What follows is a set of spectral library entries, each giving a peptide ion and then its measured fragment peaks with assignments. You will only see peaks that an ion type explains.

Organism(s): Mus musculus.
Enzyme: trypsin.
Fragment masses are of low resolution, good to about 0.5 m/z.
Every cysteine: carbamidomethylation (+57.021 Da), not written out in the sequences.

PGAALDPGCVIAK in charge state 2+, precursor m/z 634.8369
226.0;5 [b3]
269.1;3 [a4]
297.1;9 [b4]
331.2;3 [y3]
382.2;10 [a5]
410.2;13 [b5]
411.3;2 [b5 isotope]
412.2;3 [y4-H2O]
507.2;4 [b6-H2O]
525.3;59 [b6]
526.3;15 [b6 isotope]
744.4;100 [y7]
745.4;28 [y7 isotope]
859.4;37 [y8]
860.4;15 [y8 isotope]
938.5;4 [b10]
939.5;2 [b10 isotope]
972.5;14 [y9]
973.5;7 [y9 isotope]
1043.6;6 [y10]
1044.6;2 [y10 isotope]
1051.5;5 [b11]
1052.5;4 [b11 isotope]
1122.5;3 [b12]
1123.6;2 [b12 isotope]
1171.6;2 [y12]
1172.7;1 [y12 isotope]
P(correct): 99%